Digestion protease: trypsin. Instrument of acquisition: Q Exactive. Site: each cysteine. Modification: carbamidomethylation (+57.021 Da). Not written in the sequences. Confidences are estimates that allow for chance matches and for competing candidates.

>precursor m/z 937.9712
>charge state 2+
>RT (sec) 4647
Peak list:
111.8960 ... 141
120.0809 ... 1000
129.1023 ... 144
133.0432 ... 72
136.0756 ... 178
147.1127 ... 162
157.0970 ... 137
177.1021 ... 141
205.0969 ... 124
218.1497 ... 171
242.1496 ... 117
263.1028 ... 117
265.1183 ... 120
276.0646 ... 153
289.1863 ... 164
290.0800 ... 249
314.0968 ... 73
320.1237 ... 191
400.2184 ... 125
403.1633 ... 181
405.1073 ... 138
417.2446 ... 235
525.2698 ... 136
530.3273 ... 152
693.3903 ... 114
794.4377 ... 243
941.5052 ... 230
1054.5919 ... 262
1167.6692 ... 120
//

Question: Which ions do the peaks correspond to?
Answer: 147.1127 = y1, 218.1497 = y2, 289.1863 = y3, 417.2446 = y4, 530.3273 = y5, 693.3903 = y6, 794.4377 = y7, 941.5052 = y8, 1054.5919 = y9, 1167.6692 = y10, 157.0970 = b2, 400.2184 = y4-17, 129.1023 = a2, 177.1021 = internal GF-28, 205.0969 = internal GF, 242.1496 = internal LQ, 263.1028 = internal FD, 265.1183 = internal TY, 276.0646 = internal DC, 290.0800 = internal CE, 320.1237 = internal GFD, 403.1633 = internal CEI, 405.1073 = internal DCE, 525.2698 = internal LFTY, 120.0809 = Imm-F, 133.0432 = Imm-C(cam), 136.0756 = Imm-Y

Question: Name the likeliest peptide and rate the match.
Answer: VGFDCEILFTYLQAAK
Match confidence: firm
Alternatives: none found

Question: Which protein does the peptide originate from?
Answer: Methyltransferase type 11 domain-containing protein (Synpcc7942_0052, Q31S85), residues 123 to 138.